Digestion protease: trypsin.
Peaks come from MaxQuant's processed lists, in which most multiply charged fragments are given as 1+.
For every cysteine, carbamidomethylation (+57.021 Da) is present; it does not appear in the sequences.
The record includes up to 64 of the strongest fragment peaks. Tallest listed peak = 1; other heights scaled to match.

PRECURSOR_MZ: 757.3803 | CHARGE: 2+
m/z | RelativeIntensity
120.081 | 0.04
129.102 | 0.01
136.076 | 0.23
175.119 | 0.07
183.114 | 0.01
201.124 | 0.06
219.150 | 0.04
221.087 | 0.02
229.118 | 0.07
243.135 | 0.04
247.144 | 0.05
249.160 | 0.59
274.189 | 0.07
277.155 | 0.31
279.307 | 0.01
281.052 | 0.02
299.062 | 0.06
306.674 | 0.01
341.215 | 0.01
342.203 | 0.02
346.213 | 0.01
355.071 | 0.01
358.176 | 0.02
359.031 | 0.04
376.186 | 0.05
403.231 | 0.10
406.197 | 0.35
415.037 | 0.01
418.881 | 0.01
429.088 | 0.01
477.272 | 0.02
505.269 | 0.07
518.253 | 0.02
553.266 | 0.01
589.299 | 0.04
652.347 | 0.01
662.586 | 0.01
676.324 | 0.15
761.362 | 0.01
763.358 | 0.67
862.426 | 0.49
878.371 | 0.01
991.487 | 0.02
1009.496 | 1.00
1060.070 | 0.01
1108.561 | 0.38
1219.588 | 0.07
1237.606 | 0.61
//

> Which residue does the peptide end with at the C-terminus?
Arginine, R.

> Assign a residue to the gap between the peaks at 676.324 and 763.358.
Difference 87.034, in line with serine (S) (residue mass 87.032).

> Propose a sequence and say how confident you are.
YIEVFVSSADEVR
Estimated probability: 0.99
Competing matches: nothing close

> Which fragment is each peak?
120.081	immonium F
136.076	immonium Y
175.119	y1
201.124	internal EV-CO
219.150	internal VF-CO
229.118	internal EV
243.135	internal IE
247.144	internal VF
249.160	a2
274.189	y2
277.155	b2
342.203	internal IEV
346.213	internal VFV
358.176	internal EVF-H2O
376.186	internal EVF
403.231	y3
406.197	b3
477.272	a4
505.269	b4
518.253	y4
589.299	y5
676.324	y6
763.358	y7
862.426	y8
991.487	y9-H2O
1009.496	y9
1108.561	y10
1219.588	y11-H2O
1237.606	y11

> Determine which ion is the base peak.
That's y9 at m/z 1009.496, in other words the last 9 residues (FVSSADEVR), charge 1+.

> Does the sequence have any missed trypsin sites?
Count: 0.